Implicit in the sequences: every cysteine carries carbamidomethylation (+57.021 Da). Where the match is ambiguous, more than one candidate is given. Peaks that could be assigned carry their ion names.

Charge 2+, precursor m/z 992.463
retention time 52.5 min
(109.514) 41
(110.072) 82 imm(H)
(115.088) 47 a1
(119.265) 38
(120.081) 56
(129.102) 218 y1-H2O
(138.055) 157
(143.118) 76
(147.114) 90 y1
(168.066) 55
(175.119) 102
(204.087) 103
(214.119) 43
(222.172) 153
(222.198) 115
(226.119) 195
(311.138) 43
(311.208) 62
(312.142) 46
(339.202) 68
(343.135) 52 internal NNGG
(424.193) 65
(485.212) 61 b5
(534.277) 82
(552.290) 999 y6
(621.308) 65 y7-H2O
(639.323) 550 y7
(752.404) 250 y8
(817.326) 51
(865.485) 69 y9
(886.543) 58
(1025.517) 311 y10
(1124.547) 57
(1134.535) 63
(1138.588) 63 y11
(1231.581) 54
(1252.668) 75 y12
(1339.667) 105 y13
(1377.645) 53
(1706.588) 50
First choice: [Carbamyl]-VNNGGCSNLCLLSPGGGHK
Assignment confidence: confident, 99%
Modifications: carbamylation on the N-terminus; Monoisotopic mass: 1982.9051 Da; Protein: Prolow-density lipoprotein receptor-related protein 1 (LRP1, Q07954); Measured neutral mass: 1982.911 Da; Order not fixed by the main ion series: V1-G5, P14-H18

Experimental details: The biological source of the sample is Homo sapiens. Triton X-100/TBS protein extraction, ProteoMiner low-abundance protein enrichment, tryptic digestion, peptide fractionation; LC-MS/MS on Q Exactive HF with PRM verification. The digesting enzyme was trypsin. Fragmentation mode: HCD.